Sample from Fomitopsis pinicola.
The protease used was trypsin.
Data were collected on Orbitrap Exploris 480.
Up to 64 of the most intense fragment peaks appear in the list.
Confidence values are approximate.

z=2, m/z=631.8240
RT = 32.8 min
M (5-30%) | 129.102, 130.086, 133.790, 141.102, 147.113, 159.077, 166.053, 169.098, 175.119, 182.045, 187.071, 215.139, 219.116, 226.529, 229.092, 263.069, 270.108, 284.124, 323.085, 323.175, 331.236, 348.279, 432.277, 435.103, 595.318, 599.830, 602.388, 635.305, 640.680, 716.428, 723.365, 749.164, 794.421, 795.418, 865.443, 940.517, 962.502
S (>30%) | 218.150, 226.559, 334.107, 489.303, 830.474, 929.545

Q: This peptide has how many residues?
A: Length: 12 residues.

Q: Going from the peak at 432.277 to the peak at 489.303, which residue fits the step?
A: The gap is 57.026, which matches glycine (G), residue mass 57.021.

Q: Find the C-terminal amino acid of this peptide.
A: K, lysine.

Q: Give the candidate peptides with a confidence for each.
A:
1. ADM[+15.9949]VNNLGTIAK, probability 99%

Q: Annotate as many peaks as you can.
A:
* 147.113 = y1
* 218.150 = y2
* 331.236 = y3
* 432.277 = y4
* 489.303 = y5
* 602.388 = y6
* 716.428 = y7
* 830.474 = y8
* 929.545 = y9
* 187.071 = b2
* 334.107 = b3
* 129.102 = y1-H2O
* 130.086 = y1-NH3
* 270.108 = b3-CH4SO
* 159.077 = a2
* 215.139 = internal TI
* 229.092 = internal NN
* 263.069 = internal DM[+15.9949]

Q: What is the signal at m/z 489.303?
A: m/z 489.303 is y5: the last 5 residues (GTIAK), charge 1+.

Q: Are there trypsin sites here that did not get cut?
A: None present.